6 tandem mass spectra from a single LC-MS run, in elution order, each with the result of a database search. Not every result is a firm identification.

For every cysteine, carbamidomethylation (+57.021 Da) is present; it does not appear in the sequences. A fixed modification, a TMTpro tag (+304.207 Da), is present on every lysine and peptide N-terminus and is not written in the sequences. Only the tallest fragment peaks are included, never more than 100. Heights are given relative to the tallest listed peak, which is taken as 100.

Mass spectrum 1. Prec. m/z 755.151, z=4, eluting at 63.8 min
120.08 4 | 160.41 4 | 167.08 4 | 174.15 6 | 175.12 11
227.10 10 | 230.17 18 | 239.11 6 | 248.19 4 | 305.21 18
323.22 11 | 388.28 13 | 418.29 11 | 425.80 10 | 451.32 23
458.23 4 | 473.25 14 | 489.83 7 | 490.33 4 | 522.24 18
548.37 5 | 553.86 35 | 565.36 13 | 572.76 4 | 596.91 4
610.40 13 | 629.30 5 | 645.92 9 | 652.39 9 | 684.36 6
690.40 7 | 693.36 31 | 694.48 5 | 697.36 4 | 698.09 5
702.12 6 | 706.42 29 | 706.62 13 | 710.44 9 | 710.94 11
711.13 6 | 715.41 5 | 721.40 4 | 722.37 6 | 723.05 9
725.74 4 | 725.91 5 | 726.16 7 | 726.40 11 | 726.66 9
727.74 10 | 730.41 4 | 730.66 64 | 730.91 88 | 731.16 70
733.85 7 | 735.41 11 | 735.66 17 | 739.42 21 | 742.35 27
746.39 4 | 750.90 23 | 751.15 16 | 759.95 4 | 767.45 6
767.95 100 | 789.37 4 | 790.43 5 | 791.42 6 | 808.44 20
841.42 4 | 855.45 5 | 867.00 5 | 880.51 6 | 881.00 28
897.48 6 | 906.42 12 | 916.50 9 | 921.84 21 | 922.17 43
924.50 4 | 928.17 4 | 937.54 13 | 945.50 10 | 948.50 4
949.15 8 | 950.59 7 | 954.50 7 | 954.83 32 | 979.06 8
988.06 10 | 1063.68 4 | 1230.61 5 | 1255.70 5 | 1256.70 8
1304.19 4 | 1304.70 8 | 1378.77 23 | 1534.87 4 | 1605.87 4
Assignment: LKQQIAEDPELTHS[Phospho]SSNK (0.98)
Labelled peaks:
| m/z | ion |
|---|---|
| 451.32 | y1 |
| 565.36 | y2 |
| 652.39 | y3 |
| 739.42 | y4 |
| 906.42 | y5 |
| 522.24 | y6^2+ |
| 572.76 | y7^2+ |
| 629.30 | y8^2+ |
| 742.35 | y10^2+ |
| 418.29 | b1 |
| 425.80 | b2^2+ |
| 489.83 | b3^2+ |
| 553.86 | b4^2+ |
| 610.40 | b5^2+ |
| 645.92 | b6^2+ |
| 710.44 | b7^2+ |
| 767.95 | b8^2+ |
| 881.00 | b10^2+ |
| 937.54 | b11^2+ |
| 988.06 | b12^2+ |
| 808.44 | y5-H3PO4 |
| 945.50 | y6-H3PO4 |
| 473.25 | y6-H3PO4^2+ |
| 693.36 | y10-H3PO4^2+ |
| 979.06 | b12-H2O^2+ |
| 730.66 | precursor-H3PO4^4+ |
| 750.90 | precursor-NH3^4+ |
| 227.10 | internal PE |
| 239.11 | internal TH |
| 305.21 | cleaved tag |
| 710.94 | b7^2+ 13C |
| 730.91 | precursor-H3PO4^4+ 13C |
| 731.16 | precursor-H3PO4^4+ 13C2 |
| 751.15 | precursor-NH3^4+ 13C |

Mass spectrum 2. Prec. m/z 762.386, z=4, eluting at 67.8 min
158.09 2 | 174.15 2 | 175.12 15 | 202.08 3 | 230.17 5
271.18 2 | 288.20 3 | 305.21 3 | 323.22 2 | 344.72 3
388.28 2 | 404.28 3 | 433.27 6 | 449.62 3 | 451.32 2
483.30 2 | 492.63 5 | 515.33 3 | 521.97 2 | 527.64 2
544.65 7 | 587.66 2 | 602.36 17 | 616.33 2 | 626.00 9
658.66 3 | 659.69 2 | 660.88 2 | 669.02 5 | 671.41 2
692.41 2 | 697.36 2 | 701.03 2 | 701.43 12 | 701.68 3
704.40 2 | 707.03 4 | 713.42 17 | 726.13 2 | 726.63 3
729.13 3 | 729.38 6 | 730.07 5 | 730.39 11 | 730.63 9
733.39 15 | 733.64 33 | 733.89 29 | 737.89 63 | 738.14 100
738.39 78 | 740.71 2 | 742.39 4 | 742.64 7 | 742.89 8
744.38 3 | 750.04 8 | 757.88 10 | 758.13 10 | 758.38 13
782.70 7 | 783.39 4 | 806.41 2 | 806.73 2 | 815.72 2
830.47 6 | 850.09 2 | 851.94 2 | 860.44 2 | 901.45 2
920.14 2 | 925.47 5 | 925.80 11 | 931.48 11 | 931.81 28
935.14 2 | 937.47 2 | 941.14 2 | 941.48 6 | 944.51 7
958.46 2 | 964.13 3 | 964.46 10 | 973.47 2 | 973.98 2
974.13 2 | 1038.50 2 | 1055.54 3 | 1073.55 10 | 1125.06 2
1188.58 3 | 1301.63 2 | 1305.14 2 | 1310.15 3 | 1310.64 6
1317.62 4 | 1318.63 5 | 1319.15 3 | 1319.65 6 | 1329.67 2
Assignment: VQRPKEES[Phospho]SEDENEVSNILR (0.50); else VQRPKEESS[Phospho]EDENEVSNILR (0.45)
Labelled peaks, taking the likeliest candidate:
| m/z | ion |
|---|---|
| 175.12 | y1 |
| 288.20 | y2 |
| 515.33 | y4 |
| 602.36 | y5 |
| 701.43 | y6 |
| 830.47 | y7 |
| 944.51 | y8 |
| 1073.55 | y9 |
| 1188.58 | y10 |
| 1317.62 | y11 |
| 404.28 | b1 |
| 344.72 | b3^2+ |
| 449.62 | b6^3+ |
| 492.63 | b7^3+ |
| 658.66 | b11^3+ |
| 701.68 | b12^3+ |
| 782.70 | b14^3+ |
| 815.72 | b15^3+ |
| 158.09 | y1-NH3 |
| 271.18 | y2-NH3 |
| 1055.54 | y9-H2O |
| 671.41 | b3-NH3 |
| 737.89 | precursor-H3PO4^4+ |
| 757.88 | precursor-H2O^4+ |
| 758.13 | precursor-NH3^4+ |
| 305.21 | cleaved tag |
| 738.14 | precursor-H3PO4^4+ 13C |
| 738.39 | precursor-H3PO4^4+ 13C2 |
| 758.38 | precursor-NH3^4+ 13C |
| 1318.63 | y11 13C |

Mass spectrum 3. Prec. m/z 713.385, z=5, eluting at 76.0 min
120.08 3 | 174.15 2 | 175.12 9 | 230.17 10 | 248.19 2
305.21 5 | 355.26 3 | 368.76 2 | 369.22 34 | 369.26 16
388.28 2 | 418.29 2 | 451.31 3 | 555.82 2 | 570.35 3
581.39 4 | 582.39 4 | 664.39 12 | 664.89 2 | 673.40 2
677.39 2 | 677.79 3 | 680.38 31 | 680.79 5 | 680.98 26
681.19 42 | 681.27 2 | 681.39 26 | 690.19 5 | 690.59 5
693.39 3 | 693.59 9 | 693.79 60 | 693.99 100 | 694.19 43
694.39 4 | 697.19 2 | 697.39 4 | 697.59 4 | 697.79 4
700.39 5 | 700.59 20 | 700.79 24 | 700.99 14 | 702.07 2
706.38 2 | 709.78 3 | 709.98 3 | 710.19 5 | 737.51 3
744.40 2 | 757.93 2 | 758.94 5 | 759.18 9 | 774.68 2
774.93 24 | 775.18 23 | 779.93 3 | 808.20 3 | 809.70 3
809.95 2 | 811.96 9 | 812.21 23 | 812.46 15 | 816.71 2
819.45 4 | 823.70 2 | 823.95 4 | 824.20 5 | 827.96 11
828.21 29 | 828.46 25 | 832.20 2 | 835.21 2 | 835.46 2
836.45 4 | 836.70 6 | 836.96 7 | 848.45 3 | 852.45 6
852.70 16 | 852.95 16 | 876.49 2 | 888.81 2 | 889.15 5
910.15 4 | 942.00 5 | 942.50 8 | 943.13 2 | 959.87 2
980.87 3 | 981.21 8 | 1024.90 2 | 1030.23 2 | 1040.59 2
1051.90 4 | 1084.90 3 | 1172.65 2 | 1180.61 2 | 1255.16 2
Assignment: KPEM[Oxidation]FETAIKESTSSKS[Phospho]PPR (0.55); else KPEM[Oxidation]FETAIKESTS[Phospho]SKSPPR (0.10); else KPEM[Oxidation]FETAIKESTSS[Phospho]KSPPR (0.10); else KPEM[Oxidation]FETAIKES[Phospho]TSSKSPPR (0.10); else another sequence or form (0.15)
Labelled peaks, taking the likeliest candidate:
| m/z | ion |
|---|---|
| 175.12 | y1 |
| 369.22 | y3 |
| 737.51 | b1 |
| 369.26 | b1^2+ |
| 555.82 | b4^2+ |
| 744.40 | b7^2+ |
| 836.45 | b9^2+ |
| 702.07 | b10^3+ |
| 827.96 | b9-NH3^2+ |
| 693.79 | precursor-H3PO4^5+ |
| 700.59 | precursor-CH4SO^5+ |
| 709.78 | precursor-H2O^5+ |
| 709.98 | precursor-NH3^5+ |
| 120.08 | imm(F) |
| 305.21 | cleaved tag |
| 693.99 | precursor-H3PO4^5+ 13C |
| 694.19 | precursor-H3PO4^5+ 13C2 |
| 694.39 | precursor-H3PO4^5+ 13C3 |
| 700.79 | precursor-CH4SO^5+ 13C |
| 700.99 | precursor-CH4SO^5+ 13C2 |
| 710.19 | precursor-NH3^5+ 13C |
| 836.96 | b9^2+ 13C |

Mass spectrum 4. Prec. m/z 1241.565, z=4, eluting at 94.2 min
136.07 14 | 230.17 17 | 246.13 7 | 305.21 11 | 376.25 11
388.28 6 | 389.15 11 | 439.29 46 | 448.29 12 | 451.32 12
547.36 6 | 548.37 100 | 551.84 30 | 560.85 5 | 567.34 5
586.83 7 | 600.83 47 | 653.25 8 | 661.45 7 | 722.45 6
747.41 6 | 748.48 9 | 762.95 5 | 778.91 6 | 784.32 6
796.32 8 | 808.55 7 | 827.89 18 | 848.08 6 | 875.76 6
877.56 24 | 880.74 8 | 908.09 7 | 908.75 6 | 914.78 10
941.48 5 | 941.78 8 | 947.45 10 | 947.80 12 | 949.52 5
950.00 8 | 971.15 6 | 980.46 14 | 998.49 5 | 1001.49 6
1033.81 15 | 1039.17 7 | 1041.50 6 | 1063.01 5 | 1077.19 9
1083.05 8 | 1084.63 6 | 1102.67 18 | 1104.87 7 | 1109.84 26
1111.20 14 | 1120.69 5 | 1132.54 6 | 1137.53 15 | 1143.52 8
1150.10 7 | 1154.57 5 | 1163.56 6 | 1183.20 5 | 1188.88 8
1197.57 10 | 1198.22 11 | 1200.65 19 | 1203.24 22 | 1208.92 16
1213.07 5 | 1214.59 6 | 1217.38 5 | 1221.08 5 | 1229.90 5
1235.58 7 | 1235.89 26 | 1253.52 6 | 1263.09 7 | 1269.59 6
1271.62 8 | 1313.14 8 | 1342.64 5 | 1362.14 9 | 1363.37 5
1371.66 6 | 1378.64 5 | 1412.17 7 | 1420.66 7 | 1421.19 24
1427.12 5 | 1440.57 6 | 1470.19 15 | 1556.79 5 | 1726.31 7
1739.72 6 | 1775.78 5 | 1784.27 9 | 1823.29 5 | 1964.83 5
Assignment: YVES[Phospho]DDEKPLDDETVNEDASNENSENDITMQSLPK (0.90)
Labelled peaks:
| m/z | ion |
|---|---|
| 451.32 | y1 |
| 548.37 | y2 |
| 661.45 | y3 |
| 748.48 | y4 |
| 567.34 | b2 |
| 827.89 | b8^2+ |
| 1269.59 | b16^2+ |
| 1427.12 | b19^2+ |
| 1556.79 | b8-H3PO4 |
| 778.91 | b8-H3PO4^2+ |
| 941.48 | b11-H3PO4^2+ |
| 1163.56 | b15-H3PO4^2+ |
| 1342.64 | b18-H3PO4^2+ |
| 136.07 | imm(Y) |
| 305.21 | cleaved tag |

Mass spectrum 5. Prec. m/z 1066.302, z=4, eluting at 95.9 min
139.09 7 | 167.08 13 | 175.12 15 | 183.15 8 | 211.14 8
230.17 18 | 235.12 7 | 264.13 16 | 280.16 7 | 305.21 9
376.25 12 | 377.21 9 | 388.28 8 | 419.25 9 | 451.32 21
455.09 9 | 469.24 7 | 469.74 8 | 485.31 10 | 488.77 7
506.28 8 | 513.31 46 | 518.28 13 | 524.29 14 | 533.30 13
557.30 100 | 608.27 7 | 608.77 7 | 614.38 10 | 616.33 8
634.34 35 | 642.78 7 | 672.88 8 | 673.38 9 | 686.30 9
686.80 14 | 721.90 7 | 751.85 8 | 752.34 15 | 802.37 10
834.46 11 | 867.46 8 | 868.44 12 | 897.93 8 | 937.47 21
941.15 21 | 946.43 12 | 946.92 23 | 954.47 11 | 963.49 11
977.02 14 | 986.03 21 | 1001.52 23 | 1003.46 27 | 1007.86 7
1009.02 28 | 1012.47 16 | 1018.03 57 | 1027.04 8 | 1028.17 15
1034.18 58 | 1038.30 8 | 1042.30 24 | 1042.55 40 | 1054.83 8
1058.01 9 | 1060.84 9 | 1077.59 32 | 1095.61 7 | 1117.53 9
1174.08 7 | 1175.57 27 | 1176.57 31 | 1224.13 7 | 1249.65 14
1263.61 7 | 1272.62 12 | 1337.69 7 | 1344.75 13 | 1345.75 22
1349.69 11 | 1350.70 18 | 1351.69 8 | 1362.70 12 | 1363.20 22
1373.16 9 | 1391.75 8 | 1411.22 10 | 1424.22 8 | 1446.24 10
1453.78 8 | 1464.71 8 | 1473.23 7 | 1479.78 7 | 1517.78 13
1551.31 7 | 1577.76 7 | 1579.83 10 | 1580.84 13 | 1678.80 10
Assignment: AHPPVTS[Phospho]APLSPPQPNDLYKNPTSSSEFYK (0.60); else AHPPVT[Phospho]SAPLSPPQPNDLYKNPTSSSEFYK (0.25); else AHPPVTSAPLS[Phospho]PPQPNDLYKNPTSSSEFYK (0.05)
Labelled peaks, taking the likeliest candidate:
| m/z | ion |
|---|---|
| 451.32 | y1 |
| 614.38 | y2 |
| 1349.69 | y9 |
| 1249.65 | y16^2+ |
| 376.25 | b1 |
| 513.31 | b2 |
| 488.77 | b7-H3PO4^2+ |
| 524.29 | b8-H3PO4^2+ |
| 1337.69 | b10-H2O |
| 1344.75 | b11-H3PO4 |
| 672.88 | b11-H3PO4^2+ |
| 1175.57 | b19-NH3^2+ |
| 485.31 | a2 |
| 305.21 | cleaved tag |
| 673.38 | b11-H3PO4^2+ 13C |

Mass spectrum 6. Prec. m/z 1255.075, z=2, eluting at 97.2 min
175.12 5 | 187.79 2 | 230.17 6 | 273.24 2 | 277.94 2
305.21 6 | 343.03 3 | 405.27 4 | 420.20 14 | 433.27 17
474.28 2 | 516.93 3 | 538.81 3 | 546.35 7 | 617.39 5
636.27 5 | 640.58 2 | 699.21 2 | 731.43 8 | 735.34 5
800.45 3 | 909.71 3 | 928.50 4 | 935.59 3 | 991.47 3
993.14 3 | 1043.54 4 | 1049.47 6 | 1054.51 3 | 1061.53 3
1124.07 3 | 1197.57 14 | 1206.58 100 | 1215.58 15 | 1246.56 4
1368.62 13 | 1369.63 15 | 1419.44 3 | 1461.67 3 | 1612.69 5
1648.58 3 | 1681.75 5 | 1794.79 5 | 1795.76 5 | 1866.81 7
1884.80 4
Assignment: QIANS[Phospho]QDGYVWQVTDMNR (0.99)
Labelled peaks:
| m/z | ion |
|---|---|
| 175.12 | y1 |
| 420.20 | y3 |
| 636.27 | y5 |
| 735.34 | y6 |
| 1049.47 | y8 |
| 1368.62 | y11 |
| 433.27 | b1 |
| 546.35 | b2 |
| 617.39 | b3 |
| 731.43 | b4 |
| 800.45 | b5-H3PO4 |
| 928.50 | b6-H3PO4 |
| 1043.54 | b7-H3PO4 |
| 405.27 | a1 |
| 1246.56 | precursor-NH3^2+ |
| 305.21 | cleaved tag |
| 1369.63 | y11 13C |

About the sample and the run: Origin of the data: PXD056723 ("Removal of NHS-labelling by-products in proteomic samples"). Organisms in this study: Homo sapiens and Bos taurus. Experimental condition: strain: Expi293; material: cell line tryptic peptides; treatment: pooled quench conditions; extract: phosphopeptide enriched (Zr IMAC); pooled channels: Tris, hydroxylamine, methylamine quench. Protein cleavage by trypsin. Mass spectrometer Orbitrap Ascend, fragmentation HCD.